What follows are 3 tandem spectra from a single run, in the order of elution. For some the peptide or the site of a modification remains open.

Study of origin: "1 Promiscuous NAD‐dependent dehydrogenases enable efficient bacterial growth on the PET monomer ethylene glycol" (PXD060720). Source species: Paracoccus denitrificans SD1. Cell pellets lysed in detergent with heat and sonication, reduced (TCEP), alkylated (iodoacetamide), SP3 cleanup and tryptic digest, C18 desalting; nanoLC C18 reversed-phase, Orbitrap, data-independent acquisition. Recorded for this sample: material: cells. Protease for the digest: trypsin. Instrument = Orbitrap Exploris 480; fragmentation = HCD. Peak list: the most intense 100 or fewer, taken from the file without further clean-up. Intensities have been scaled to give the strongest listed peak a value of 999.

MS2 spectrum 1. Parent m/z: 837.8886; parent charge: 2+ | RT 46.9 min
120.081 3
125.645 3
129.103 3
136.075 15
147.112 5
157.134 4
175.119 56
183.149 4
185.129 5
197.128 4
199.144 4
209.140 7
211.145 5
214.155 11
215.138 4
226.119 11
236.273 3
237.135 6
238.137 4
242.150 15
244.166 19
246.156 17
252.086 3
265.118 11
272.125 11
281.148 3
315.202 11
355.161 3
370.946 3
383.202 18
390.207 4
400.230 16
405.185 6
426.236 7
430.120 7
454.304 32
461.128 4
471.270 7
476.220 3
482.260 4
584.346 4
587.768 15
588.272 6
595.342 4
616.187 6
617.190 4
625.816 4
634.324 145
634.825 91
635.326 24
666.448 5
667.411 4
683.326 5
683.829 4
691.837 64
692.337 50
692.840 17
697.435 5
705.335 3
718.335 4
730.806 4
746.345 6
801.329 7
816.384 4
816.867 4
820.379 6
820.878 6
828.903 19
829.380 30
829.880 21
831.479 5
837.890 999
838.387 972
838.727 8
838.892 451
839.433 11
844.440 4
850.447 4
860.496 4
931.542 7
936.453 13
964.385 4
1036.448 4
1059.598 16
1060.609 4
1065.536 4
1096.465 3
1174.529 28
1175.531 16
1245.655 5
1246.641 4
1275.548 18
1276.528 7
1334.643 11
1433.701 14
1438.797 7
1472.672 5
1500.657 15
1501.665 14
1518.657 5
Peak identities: 175.119 -> y1, 400.230 -> y3, 471.270 -> y4, 584.346 -> y5, 697.435 -> y6, 860.496 -> y7, 931.542 -> y8, 1059.598 -> y9, 1245.655 -> y11, 430.120 -> b3, 616.187 -> b5, 1275.548 -> b11, 1500.657 -> b13, 383.202 -> y3-NH3, 1472.672 -> a13, 829.380 -> p-NH3++, 837.890 -> p++, 136.075 -> imm. Y, 617.190 -> b5 isotope, 829.880 -> p-NH3++ isotope, 838.387 -> p++ isotope, 838.892 -> p++ 2nd isotope, 1060.609 -> y9 isotope, 1501.665 -> b13 isotope
Potential peptides:
1) YEDGEQAYILAPQR with a sodium ion in place of a proton (+21.982 Da); the site is not settled [90%]

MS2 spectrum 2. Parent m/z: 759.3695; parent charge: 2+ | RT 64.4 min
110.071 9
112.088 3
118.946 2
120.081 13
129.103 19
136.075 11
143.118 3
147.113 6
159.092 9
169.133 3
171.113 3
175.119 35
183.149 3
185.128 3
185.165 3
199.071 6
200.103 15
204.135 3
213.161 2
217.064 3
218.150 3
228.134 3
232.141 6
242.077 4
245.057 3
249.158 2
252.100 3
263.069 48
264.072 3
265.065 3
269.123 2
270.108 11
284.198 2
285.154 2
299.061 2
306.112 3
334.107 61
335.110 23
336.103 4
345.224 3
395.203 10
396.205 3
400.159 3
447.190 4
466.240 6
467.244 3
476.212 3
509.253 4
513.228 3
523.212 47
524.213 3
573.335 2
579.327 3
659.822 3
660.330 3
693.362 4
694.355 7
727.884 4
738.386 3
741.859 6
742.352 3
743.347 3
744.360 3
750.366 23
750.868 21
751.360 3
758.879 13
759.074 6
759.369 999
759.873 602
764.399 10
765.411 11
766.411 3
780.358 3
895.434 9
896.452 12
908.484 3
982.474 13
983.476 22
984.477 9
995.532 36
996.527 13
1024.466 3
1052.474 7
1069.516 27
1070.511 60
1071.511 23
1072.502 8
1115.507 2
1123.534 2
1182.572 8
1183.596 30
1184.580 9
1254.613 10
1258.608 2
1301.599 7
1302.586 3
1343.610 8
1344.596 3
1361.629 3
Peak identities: 175.119 -> y1, 232.141 -> y2, 395.203 -> y3, 738.386 -> y6, 908.484 -> y8, 995.532 -> y9, 659.822 -> y12++, 200.103 -> b2, 523.212 -> b5, 780.358 -> b8, 1024.466 -> b10, 1123.534 -> b11, 1343.610 -> b13, 1115.507 -> y10-NH3, 1301.599 -> y12-NH3, 269.123 -> b3-H2O, 270.108 -> b3-NH3, 750.366 -> p-H2O++, 759.369 -> p++, 112.088 -> imm. R-NH3, 120.081 -> imm. F, 136.075 -> imm. Y, 396.205 -> y3 isotope, 524.213 -> b5 isotope, 750.868 -> p-H2O++ isotope, 759.873 -> p++ isotope
Potential peptides:
1) AQSVDSGLPFVYGR and a sodium ion in place of a proton (+21.982 Da), position not fixed by the fragments [90%]

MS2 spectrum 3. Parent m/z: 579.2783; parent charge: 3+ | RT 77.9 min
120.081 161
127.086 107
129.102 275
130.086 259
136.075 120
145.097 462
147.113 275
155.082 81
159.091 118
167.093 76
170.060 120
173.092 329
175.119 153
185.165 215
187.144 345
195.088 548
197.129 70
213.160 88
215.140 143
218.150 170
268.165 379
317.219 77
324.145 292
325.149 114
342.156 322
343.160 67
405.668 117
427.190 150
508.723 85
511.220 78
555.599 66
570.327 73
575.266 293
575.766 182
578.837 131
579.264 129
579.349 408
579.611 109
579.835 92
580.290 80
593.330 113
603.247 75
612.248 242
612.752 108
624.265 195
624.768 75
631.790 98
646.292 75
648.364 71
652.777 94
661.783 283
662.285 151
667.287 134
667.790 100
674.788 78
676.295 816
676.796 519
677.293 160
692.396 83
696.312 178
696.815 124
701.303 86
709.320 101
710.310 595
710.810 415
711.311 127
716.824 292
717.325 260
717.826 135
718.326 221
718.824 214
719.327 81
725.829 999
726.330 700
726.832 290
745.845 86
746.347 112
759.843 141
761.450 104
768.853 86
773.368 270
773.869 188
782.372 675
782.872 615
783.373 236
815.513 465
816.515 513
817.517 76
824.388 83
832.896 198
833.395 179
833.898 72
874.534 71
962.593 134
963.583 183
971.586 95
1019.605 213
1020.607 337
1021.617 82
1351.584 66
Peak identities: none made
Potential peptides: not identified